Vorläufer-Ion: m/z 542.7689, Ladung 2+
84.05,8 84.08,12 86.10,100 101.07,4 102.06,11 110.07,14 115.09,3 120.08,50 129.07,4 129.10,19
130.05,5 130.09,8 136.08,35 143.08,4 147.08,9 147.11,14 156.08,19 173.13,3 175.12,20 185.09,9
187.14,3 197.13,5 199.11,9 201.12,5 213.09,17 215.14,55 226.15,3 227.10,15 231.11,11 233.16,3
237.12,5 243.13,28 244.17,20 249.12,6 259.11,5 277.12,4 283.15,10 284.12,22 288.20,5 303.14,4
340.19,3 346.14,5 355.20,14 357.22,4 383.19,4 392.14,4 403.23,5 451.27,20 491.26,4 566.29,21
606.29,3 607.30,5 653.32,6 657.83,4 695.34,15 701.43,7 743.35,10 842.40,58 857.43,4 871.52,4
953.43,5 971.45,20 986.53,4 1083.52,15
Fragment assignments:
* 175.12 = y1 +R
* 288.20 = y2 +L
* 451.27 = y3 +Y
* 566.29 = y4 +D
* 695.34 = y5 +E
* 842.40 = y6 +F
* 971.45 = y7 +E
* 243.13 = b2 +IE
* 953.43 = y7-H2O
* 215.14 = a2
* 249.12 = int EF-CO
* 259.11 = int EF-H2O
* 277.12 = int EF
* 392.14 = int FED
* 84.05 = E-H2O immonium
* 86.10 = L/I immonium
* 102.06 = E immonium
* 120.08 = F immonium
* 136.08 = Y immonium
Sequence: IEFEDYLR (secure)
PTMs: none
Elemental formula: C50H73N11O16
Calculated monoisotopic mass: 1083.5237 Da
Precursor mass error: -0.4 ppm
Cleavages seen: 7 of 7
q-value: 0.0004
Taxon: Sordaria macrospora
Measured neutral mass: 1083.523 Da

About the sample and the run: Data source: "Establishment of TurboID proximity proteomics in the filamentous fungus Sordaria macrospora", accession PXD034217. This sample is of Sordaria macrospora origin. Sample details: material: mycelium; medium: Sordaria Westergaard's medium with 50 nM biotin and 40 mg/L arginine; time: 4 days growth; treatment: biotin boost 10 µM, 30 min; extract: biotin affinity purification (Strep-Tactin). Protein cleavage by trypsin. Measured on Q Exactive HF. These are deconvoluted peaks, so an ion of higher charge, the precursor included, can appear at its 1+ m/z.